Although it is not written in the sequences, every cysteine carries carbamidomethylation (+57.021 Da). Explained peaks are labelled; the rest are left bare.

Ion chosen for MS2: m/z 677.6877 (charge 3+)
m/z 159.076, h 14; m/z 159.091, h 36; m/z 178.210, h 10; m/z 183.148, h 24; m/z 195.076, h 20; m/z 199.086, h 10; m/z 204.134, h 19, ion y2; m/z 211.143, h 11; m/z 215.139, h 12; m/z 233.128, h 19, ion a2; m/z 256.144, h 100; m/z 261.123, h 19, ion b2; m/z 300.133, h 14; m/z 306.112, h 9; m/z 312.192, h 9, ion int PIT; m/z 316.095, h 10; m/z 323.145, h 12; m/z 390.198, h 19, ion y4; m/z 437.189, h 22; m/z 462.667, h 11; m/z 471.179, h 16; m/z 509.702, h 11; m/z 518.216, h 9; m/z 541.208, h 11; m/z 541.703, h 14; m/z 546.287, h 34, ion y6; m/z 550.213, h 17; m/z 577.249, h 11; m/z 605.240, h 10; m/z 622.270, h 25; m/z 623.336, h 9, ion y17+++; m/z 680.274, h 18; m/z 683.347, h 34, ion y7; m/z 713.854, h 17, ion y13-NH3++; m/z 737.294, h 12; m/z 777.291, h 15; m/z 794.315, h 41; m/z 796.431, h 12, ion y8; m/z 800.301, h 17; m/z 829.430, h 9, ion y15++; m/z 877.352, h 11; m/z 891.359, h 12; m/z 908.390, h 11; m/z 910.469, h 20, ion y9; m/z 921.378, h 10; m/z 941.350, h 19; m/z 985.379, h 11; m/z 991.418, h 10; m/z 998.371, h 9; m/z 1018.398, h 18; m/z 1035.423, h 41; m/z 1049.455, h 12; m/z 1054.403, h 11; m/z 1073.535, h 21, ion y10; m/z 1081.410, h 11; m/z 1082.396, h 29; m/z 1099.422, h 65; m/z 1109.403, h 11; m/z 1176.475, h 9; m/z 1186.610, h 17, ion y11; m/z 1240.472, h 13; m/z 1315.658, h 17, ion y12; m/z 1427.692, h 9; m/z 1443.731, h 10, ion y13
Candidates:
  YPITLQELYNIHGVGEGK, 99%
Mods: none
Error: -3.0 ppm
Bonds covered: 13 of 17
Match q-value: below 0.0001
Source protein: DNA helicase RecQ (Fjoh_0281, A5FNA4)
Protein positions: 575-592
Protein's organism: Flavobacterium johnsoniae
Neutral mass: 2030.041 Da

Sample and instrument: Source organism: Flavobacterium johnsoniae UW101. Experimental condition: strain: UW101; extract: SDS-PAGE gel bands, trypsin digest. Proteins were cut into peptides with trypsin. Acquired on Orbitrap Fusion Lumos.